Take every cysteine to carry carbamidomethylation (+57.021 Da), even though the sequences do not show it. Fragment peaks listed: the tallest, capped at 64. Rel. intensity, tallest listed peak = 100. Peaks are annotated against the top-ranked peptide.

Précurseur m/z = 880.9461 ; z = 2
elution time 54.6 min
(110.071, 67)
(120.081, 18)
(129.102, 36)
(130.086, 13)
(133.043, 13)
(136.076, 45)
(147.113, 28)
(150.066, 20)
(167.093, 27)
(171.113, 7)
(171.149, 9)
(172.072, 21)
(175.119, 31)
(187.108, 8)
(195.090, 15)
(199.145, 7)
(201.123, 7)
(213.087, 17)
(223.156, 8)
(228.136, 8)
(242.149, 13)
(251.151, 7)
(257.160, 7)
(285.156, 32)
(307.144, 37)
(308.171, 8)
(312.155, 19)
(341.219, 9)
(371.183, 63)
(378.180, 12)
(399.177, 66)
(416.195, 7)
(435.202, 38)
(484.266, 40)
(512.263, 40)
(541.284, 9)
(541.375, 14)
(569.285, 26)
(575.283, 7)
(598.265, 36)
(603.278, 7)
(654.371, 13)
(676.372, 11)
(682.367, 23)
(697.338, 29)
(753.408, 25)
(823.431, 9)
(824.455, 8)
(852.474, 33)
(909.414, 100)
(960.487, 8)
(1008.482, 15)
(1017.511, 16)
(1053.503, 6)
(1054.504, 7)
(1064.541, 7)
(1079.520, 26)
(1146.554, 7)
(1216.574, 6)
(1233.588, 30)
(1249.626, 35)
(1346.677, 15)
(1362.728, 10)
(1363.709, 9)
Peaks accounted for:
- 147.113: y1 +K
- 307.144: y2 +C
- 378.180: y3 +A
- 435.202: y4 +G
- 598.265: y5 +Y
- 697.338: y6 +V
- 909.414: y8 +PD
- 1008.482: y9 +V
- 1079.520: y10 +A
- 1249.626: y12 +GI
- 399.177: b4
- 512.263: b5 +I
- 569.285: b6 +G
- 682.367: b7 +I
- 753.408: b8 +A
- 852.474: b9 +V
- 129.102: y1-H2O
- 130.086: y1-NH3
- 371.183: a4
- 484.266: a5
- 654.371: a7
- 167.093: internal GH-CO
- 171.113: internal IG
- 195.090: internal GH
- 213.087: internal PD
- 223.156: internal HI-CO
- 242.149: internal GIA
- 251.151: internal HI
- 308.171: internal GHI
- 312.155: internal VPD
- 341.219: internal GIAV
- 603.278: internal PDVYGA
- 110.071: H immonium
- 120.081: F immonium
- 133.043: C(cam) immonium
- 136.076: Y immonium
Leading candidate: GFGHIGIAVPDVYGACK
Certainty: 99%
Alternative assignments: none in contention
Elemental formula: C80H121N21O22S | Error: +3.4 ppm | Intensity explained: 75% | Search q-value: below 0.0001 | Measured neutral mass: 1759.878 Da | Residues the ladder does not order: G1-H4, P10-D11

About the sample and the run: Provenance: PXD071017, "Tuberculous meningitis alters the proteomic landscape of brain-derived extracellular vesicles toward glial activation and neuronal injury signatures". This sample is of Oryctolagus cuniculus origin. Sample conditions: material: brain-derived extracellular vesicles. Digest: trypsin. Spectrometer: Orbitrap Exploris 240.